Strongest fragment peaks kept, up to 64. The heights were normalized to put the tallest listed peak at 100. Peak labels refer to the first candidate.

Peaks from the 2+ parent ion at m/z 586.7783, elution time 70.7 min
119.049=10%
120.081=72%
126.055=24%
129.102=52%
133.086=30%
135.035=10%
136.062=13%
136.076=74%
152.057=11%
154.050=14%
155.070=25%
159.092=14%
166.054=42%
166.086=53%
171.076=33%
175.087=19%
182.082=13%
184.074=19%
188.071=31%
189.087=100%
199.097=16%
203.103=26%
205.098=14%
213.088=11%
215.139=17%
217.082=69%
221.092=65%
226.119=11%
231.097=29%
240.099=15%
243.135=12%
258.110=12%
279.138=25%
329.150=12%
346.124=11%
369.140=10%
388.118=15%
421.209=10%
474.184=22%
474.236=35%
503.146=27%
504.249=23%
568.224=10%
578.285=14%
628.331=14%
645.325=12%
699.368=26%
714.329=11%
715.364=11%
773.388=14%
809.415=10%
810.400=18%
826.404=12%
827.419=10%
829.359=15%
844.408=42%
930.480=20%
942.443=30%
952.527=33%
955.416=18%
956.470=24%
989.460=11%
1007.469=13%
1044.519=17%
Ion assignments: a2+ at 189.087, imm(Y) at 136.076, imm(F) at 120.081, b2+ at 217.082, y1+ at 166.086, b7+ at 844.408, y5+ at 699.368, y7+ at 956.470, b4+ at 474.184, y6-NH3+ at 810.400, b8+ at 1007.469, y2+ at 329.150, b7-H2O+ at 826.404, b8-H2O+ at 989.460, b6+ at 715.364, b3+ at 346.124, internal KEY at 421.209, y6-H2O+ at 809.415, y6+ at 827.419
Best hit: SEEQIKEYF [0.99]
Formula: C53H77N11O19; Calculated mass: 1171.5397 Da; Bonds covered: 6 of 8; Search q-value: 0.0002; From protein: Heterogeneous nuclear ribonucleoprotein D-like (HNRNPDL, O14979); Residues: 245-253; Measured neutral mass: 1171.542 Da; Order taken from the database: S1-E2, I5-K6

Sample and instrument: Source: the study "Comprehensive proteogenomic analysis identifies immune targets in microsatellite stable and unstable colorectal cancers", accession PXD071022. The sample was obtained from Homo sapiens. Sample conditions: material: primary tumor tissue (sigmoid colon); clinical group: colon adenocarcinoma; extract: HLA class I peptides (W6/32 immunoprecipitation). These are peptides measured without any protease digest. Source instrument: Orbitrap Ascend.